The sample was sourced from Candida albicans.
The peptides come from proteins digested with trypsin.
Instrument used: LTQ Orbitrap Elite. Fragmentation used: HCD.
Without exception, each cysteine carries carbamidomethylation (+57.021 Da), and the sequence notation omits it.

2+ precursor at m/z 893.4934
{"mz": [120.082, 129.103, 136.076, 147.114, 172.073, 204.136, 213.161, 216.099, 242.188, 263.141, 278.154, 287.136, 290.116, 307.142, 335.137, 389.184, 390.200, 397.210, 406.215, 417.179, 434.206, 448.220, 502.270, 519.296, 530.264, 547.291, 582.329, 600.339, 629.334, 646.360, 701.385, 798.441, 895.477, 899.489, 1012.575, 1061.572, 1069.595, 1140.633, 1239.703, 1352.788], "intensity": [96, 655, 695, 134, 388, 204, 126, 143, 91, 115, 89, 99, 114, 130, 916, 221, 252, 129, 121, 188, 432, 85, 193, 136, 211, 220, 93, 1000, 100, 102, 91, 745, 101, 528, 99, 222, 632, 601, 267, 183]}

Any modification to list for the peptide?
No, there is none to report.

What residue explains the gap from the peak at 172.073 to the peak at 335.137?
Subtraction gives 163.064, which matches the residue mass of tyrosine (Y) (163.063).

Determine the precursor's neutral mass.
1784.972 Da [(m/z − 1.00728) × 2].

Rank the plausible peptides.
* GNYVLVAGITPTPLGEGK (prob. 0.99)

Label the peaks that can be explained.
147.114 [y1] | 204.136 [y2] | 390.200 [y4] | 600.339 [y6] | 701.385 [y7] | 798.441 [y8] | 899.489 [y9] | 1012.575 [y10] | 1069.595 [y11] | 1140.633 [y12] | 1239.703 [y13] | 1352.788 [y14] | 172.073 [b2] | 335.137 [b3] | 434.206 [b4] | 547.291 [b5] | 646.360 [b6] | 129.103 [y1-H2O] | 582.329 [y6-H2O] | 417.179 [b4-NH3] | 530.264 [b5-NH3] | 629.334 [b6-NH3] | 307.142 [a3] | 519.296 [a5] | 213.161 [internal VL] | 263.141 [internal YV] | 397.210 [internal TPTP] | 136.076 [immonium Y]